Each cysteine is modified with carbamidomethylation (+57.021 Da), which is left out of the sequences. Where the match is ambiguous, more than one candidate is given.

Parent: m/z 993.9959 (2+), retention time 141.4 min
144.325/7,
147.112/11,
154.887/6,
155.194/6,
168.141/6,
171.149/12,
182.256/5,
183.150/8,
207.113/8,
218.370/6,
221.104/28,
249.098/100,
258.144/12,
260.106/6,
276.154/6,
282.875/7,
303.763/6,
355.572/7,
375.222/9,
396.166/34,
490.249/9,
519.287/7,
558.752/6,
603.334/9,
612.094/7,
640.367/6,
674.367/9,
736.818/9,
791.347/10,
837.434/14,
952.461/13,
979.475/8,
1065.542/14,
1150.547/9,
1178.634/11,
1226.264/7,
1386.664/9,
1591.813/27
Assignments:
147.112 → y1 +K
276.154 → y2 +E
375.222 → y3 +V
490.249 → y4 +D
603.334 → y5 +L
674.367 → y6 +A
837.434 → y7 +Y
952.461 → y8 +D
1065.542 → y9 +L
1178.634 → y10 +L
1591.813 → y14
249.098 → b2 +[Gln->pyro-Glu]-QH
396.166 → b3 +F
1150.547 → b10
258.144 → y2-18
791.347 → b7-18
221.104 → a2
640.367 → int. PSTQLL
Best hit: [Gln->pyro-Glu]-QHFPSTQLLDYALDVEK
ID confidence: 99%
Alternatives: none
Mods: cyclisation to pyroglutamate on the N-terminus; Formula: C91H135N21O29; Calculated mass: 1985.9735 Da; Precursor mass error: +1.9 ppm; Cleavages seen: 12 of 16; From protein: ATP-citrate synthase (ACLY, A0A671XM43); Protein's organism: Sparus aurata; Neutral mass: 1985.977 Da; Residues the ladder does not order: Q1-H2, P4-Q7

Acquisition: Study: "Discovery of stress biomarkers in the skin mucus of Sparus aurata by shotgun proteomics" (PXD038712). The origin of the sample is Sparus aurata. Sample conditions: material: skin mucus; treatment: hypoxia. The sample was digested using trypsin. MS used: Q Exactive.